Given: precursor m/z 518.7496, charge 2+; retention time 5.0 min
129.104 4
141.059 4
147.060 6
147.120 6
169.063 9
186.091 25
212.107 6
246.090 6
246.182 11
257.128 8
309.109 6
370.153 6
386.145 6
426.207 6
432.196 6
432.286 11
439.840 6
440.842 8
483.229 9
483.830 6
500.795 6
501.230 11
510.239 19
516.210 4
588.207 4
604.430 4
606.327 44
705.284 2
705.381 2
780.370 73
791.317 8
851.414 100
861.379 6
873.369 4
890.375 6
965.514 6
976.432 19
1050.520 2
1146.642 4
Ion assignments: y2 +VK at 246.182 | y4 +SV at 432.286 | y5 +C[Propionamide] at 606.327 | y6 +C[Propionamide] at 780.370 | y7 +A at 851.414 | y7^2 at 426.207 | y8^2 +N at 483.229 | b2 +AN at 186.091 | b3 +A at 257.128 | b7 at 791.317 | b8 +V at 890.375 | y1-18 at 129.104 | b2-17 at 169.063 | b8-17 at 873.369 | prec-17^2 at 510.239 | internal AC[Propionamide] at 246.090
Ranking:
  ANAC[Propionamide]C[Propionamide]SVVK (0.99)
Mods: propionamide on C4 and propionamide on C5; Molecular formula: C41H73N13O14S2; Calculated monoisotopic mass: 1035.4841 Da; Error: +0.5 ppm; Share of listed intensity explained: 72%; Bond coverage: 7 of 8; Measured neutral mass: 1035.485 Da; Order taken from the database: S6-V7

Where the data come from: Source organism: Dicentrarchus labrax. The sample: run type: pooled QC. Protease used: trypsin. Note that the instrument was TripleTOF 5600.